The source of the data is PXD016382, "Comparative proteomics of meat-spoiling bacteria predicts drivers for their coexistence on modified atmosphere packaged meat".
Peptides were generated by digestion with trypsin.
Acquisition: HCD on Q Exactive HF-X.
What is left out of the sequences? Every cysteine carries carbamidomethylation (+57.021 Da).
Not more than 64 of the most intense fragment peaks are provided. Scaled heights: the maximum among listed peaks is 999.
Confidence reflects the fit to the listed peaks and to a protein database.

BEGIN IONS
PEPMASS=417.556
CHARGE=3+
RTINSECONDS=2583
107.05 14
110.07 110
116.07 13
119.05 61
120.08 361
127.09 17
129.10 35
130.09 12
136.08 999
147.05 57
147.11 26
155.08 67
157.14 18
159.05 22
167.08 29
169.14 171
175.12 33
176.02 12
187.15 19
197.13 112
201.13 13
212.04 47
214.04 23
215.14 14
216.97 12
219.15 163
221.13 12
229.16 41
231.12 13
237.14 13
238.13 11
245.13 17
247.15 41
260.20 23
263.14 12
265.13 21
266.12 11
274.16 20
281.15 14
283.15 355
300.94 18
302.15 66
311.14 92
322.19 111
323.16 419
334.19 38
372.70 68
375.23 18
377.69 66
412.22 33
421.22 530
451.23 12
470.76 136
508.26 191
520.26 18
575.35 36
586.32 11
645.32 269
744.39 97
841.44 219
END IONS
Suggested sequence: YFVPVHGEFR
Match probability: 0.99
Alternatives: none in contention
Modified residues: none; Chemical formula: C61H83N15O14; Calculated mass: 1249.6244 Da; Share of listed intensity explained: 84%; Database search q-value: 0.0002
Peak annotations:
110.07 H immonium
120.08 F immonium
136.08 Y immonium
169.14 internal-VP-28
175.12 y1
197.13 internal-VP
219.15 internal-FV-28
237.14 internal-VH
247.15 internal-FV
281.15 y7^3+
283.15 a2
311.14 b2
322.19 y2
323.16 y5^2+
334.19 internal-PVH
372.70 y6^2+
412.22 y7-18^2+
421.22 y7^2+
451.23 y3
470.76 y8^2+
508.26 y4
520.26 internal-PVHGE
645.32 y5
744.39 y6
841.44 y7